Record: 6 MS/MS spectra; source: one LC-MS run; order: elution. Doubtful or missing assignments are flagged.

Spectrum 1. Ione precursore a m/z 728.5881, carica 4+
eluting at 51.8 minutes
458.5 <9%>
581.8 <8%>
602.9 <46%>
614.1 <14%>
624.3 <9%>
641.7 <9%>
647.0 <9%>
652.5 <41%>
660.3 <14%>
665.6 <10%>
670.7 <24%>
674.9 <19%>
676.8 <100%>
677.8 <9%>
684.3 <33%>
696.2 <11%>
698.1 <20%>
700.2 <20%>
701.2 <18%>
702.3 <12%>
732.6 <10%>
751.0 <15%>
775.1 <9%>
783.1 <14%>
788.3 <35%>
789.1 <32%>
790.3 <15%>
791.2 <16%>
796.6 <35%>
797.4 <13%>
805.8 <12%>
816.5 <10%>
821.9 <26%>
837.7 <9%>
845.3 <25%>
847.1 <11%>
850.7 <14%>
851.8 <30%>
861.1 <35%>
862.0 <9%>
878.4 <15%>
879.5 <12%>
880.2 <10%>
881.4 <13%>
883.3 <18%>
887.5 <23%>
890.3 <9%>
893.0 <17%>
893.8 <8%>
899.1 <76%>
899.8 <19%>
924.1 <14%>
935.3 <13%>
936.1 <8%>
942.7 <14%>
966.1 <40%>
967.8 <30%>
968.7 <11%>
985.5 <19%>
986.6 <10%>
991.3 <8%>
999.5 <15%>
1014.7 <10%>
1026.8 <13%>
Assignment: none found
Precursor neutral mass: 2910.323 Da

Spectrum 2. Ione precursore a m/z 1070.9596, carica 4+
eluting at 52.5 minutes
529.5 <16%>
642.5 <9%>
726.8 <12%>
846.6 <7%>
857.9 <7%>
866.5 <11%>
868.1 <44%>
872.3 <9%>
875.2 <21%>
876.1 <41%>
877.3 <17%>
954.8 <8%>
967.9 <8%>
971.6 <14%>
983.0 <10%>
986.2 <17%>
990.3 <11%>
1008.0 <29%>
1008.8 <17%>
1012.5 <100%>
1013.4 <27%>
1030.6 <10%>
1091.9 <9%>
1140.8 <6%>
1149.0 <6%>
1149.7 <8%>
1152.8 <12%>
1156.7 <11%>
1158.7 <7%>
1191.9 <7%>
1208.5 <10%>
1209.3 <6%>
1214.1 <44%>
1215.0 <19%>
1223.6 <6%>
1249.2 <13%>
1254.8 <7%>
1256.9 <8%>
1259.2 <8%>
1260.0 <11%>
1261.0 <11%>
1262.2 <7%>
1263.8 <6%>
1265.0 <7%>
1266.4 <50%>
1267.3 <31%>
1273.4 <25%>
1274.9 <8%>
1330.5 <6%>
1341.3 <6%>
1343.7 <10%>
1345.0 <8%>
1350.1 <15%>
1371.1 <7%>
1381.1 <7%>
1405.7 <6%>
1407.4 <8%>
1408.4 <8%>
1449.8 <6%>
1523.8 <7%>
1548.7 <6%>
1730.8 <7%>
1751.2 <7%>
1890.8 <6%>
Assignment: FSPATHPSEGLEENYC(+57.02)RNPDNDPQGPW(+15.99)C(+57.02)YTTDPEKR, 20%; FSPATHPSEGLEENYC(+57.02)RNPDNDP(+15.99)QGPWC(+57.02)YTTDPEKR, 10%
Same sequence; the site is what is uncertain.
Precursor neutral mass: 4279.809 Da
Assignments under the best match: 529.5 y(4); 846.6 y(7); 876.1 y(14)++; 1214.1 y(30)+++; 1260.0 y(31)+++; 1208.5 b(21)++; 1266.4 b(22)++; 1407.4 b(25)++; 1256.9 b(22)-H2O++

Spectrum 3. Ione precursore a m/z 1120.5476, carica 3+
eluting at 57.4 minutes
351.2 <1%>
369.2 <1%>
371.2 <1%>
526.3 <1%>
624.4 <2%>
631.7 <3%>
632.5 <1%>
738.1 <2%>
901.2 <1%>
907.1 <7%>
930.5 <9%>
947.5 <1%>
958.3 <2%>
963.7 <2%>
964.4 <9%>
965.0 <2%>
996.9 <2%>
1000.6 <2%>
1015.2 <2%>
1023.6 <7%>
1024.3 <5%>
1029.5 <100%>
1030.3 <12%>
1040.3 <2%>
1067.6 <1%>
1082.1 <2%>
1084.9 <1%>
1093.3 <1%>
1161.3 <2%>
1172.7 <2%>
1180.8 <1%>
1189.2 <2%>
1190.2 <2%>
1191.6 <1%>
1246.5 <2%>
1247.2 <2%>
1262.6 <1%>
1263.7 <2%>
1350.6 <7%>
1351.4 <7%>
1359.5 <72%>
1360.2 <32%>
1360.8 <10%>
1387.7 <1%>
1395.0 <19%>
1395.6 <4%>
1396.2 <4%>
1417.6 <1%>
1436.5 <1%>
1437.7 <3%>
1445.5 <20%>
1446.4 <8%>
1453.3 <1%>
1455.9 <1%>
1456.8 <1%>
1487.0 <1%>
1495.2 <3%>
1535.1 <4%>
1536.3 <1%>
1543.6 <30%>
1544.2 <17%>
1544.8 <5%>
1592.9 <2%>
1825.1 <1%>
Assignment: C(+57.02)LPVTAPEN(+0.98)GKIVSSAMEPDREYHFGQAVR, 20%; C(+57.02)LPVTAPENGKIVSSAMEPDREYHFGQ(+0.98)AVR, 10%
Same sequence; the site is what is uncertain.
Precursor neutral mass: 3358.621 Da
Assignments under the best match: 738.1 y(12)++; 1246.5 y(22)++; 1359.5 y(24)++; 907.1 y(24)+++; 1395.0 y(25)++; 930.5 y(25)+++; 1445.5 y(26)++; 964.4 y(26)+++; 1495.2 y(27)++; 1360.8 y(11)-NH3; 1350.6 y(24)-H2O++; 1263.7 b(12)-H2O; 1029.5 y(28)+++ or b(28)+++; 1543.6 b(28)++ or y(28)++

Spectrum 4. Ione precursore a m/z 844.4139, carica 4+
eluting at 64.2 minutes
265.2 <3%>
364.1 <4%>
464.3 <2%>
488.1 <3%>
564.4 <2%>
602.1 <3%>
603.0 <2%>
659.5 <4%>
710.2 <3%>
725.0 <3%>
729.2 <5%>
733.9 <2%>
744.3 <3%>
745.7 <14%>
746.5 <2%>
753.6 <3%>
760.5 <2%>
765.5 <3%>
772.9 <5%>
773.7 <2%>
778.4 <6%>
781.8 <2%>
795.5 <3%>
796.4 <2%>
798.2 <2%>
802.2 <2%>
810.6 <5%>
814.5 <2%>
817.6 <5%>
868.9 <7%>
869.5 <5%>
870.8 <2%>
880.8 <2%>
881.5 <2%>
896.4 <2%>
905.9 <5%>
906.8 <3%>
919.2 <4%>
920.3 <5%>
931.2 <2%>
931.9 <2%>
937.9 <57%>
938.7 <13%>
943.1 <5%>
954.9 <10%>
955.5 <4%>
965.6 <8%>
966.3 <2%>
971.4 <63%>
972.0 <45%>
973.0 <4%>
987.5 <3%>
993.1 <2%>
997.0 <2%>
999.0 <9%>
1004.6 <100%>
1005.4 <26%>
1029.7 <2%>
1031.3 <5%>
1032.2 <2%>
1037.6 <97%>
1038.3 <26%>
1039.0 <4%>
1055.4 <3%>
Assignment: not identified
Precursor neutral mass: 3373.626 Da

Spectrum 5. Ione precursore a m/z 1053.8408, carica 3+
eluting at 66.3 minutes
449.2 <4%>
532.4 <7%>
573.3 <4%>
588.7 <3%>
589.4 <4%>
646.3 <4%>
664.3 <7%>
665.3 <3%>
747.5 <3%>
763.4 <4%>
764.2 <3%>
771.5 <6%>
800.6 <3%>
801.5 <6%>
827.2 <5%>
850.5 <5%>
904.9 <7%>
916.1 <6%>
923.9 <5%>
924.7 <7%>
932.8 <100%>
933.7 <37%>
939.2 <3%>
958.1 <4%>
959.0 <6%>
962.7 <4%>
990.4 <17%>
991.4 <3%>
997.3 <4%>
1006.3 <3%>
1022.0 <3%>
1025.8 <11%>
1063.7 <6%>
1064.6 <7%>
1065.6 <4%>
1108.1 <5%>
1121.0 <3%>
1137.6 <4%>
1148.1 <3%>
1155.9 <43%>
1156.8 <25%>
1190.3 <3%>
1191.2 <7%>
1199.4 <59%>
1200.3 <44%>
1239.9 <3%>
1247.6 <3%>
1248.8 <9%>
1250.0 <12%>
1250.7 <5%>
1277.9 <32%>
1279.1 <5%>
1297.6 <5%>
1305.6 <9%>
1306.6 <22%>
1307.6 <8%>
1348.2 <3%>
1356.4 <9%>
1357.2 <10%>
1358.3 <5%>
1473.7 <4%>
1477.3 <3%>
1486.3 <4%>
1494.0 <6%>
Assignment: (+27.99)-FLC(+57.02)TGGVSPYADPNTC(+57.02)RGDSGGPLIVHKR, 40%
Precursor neutral mass: 3158.501 Da
Assignments: 1063.7 y(10); 932.8 y(17)++; 990.4 y(18)++; 1025.8 y(19)++; 1155.9 y(21)++; 1199.4 y(22)++; 1248.8 y(23)++; 1305.6 y(25)++; 1356.4 y(26)++; 449.2 b(3); 664.3 b(6); 763.4 b(7); 850.5 b(8); 1121.0 b(21)++; 747.5 y(6)-H2O; 646.3 b(6)-H2O; 665.3 b(6) 13C

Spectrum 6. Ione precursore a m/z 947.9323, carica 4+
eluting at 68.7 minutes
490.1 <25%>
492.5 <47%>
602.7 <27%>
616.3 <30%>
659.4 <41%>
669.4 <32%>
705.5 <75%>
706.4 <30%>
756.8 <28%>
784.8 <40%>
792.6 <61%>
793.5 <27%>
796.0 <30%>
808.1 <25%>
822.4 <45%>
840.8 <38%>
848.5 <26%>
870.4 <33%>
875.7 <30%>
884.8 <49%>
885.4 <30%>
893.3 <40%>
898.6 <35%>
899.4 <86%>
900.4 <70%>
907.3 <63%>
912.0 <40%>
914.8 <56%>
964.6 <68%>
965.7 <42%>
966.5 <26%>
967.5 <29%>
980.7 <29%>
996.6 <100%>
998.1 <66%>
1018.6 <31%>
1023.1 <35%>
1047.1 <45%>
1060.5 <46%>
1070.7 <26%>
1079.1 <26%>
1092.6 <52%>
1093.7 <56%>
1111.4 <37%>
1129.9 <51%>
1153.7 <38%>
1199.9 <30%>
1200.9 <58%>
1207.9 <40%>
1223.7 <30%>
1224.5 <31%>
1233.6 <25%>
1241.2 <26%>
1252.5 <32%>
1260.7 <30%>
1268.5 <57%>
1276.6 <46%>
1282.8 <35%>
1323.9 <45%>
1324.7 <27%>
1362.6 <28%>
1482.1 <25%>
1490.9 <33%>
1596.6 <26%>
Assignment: NRMDVFSQNMFC(+57.02)AGHPSLKQDAC(+57.02)QGDSGGVFAVR with an M+2 precursor, 85%; NRMDVFSQN(+0.98)MFC(+57.02)AGHPSLKQDAC(+57.02)QGDSGGVFAVR with an M+1 precursor, 5%
The extra dalton could be deamidation or an isotope peak.
Elemental formula: C158H244N50O51S4
Calculated monoisotopic mass: 3785.6919 Da
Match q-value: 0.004
Precursor neutral mass: 3787.700 Da (M+2 peak)
Assignments under the best match: 492.5 y(4); 705.5 y(7); 792.6 y(8); 964.6 y(10); 1252.5 y(12); 1323.9 y(13); 996.6 y(19)++; 1093.7 y(21)++; 1282.8 y(24)++; 616.3 b(5); 490.1 b(8)++; 1223.7 b(10); 898.6 b(15)++; 1047.1 b(18)++; 1111.4 b(19)++; 1268.5 b(22)++; 899.4 y(25)+++ or b(23)+++; 1092.6 y(11) or b(9); 706.4 y(7) 13C; 793.5 y(8) 13C; 965.7 y(10) 13C

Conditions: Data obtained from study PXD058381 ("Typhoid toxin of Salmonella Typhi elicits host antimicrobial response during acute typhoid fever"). Species: Homo sapiens. Experimental condition: material: blood plasma, immunodepleted of 14 abundant proteins. Digestion of the proteins employed trypsin. Fragmentation by CID; spectra measured on LTQ Orbitrap Elite. Fragment tolerance: 0.5 m/z.